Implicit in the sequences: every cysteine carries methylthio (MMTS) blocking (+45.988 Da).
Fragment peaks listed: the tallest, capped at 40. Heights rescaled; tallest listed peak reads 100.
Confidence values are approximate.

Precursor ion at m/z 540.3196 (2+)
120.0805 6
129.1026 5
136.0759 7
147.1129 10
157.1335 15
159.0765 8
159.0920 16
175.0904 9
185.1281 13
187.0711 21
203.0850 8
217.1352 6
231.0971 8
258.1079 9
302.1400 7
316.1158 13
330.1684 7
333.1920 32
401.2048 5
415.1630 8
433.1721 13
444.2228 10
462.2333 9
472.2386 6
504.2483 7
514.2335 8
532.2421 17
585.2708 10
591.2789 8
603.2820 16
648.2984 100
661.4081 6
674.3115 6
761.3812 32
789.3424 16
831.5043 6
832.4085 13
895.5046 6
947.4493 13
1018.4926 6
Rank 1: LAAYLLLM(+15.99)R [fairly high]
Formula: C50H86N12O12S | Theoretical neutral mass: 1078.6209 Da | Protein match: Apolipoprotein B-100 (Apob, Q7TMA5) | Species: Rattus norvegicus
Peak labels:
- a2, 157.1335
- b2, 185.1281
- imm(Y), 136.0759
- y7, 895.5046
- y7-CH4SO, 831.5043
- y5, 661.4081
Probably co-isolated: MATEVAADALGEEWK/3 at m/z 540.92, with y1 147.1129, b2 203.0850, y2 333.1920, b4 433.1721, y3 462.2333, b5 532.2421, y4 591.2789, b6 603.2820, y5 648.2984, y6 761.3812, b8 789.3424, y8 947.4493

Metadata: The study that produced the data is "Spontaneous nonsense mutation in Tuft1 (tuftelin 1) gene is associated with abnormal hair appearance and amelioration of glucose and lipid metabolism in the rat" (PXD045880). Sample species: Rattus norvegicus. The sample: strain: BXH6 recombinant inbred; material: liver; genotype: Tuft1 nonsense mutant. Enzyme: trypsin. MS instrument: Orbitrap Exploris 480 | fragmentation: HCD.